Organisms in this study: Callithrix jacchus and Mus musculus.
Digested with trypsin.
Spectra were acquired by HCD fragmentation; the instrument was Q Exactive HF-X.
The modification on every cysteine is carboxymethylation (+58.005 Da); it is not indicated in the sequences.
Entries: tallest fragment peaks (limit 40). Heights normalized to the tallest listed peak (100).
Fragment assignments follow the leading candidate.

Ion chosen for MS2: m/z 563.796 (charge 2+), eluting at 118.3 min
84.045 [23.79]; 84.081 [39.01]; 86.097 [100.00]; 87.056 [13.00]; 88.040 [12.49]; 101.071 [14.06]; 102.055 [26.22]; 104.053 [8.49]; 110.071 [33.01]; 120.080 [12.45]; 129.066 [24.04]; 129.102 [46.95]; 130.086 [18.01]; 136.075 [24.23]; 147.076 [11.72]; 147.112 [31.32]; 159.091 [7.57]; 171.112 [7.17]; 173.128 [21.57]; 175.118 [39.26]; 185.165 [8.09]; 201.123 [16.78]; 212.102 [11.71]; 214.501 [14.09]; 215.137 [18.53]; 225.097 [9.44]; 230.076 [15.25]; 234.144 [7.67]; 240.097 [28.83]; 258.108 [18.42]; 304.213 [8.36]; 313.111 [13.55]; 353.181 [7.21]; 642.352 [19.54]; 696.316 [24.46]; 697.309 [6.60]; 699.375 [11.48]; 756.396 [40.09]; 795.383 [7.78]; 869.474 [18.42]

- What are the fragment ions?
  84.05 → Imm-E-H2O
86.10 → Imm-L/I
101.07 → Imm-Q
102.06 → a(1)
175.12 → y(1)
212.10 → int(GGP)
240.10 → b(2)-H2O
258.11 → b(2)
353.18 → b(3)-H2O
642.35 → y(5)
699.38 → y(6)
756.40 → y(7)
869.47 → y(8)

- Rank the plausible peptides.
  EQLGGPELQR
Reliability: very high

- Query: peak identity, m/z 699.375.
  Identity of m/z 699.375: y(6) - the last 6 residues (GPELQR), charge 1+.

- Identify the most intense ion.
  The annotation at m/z 86.097 is Imm-L/I, which stands for the immonium ion of leucine or isoleucine.

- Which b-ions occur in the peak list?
  b2.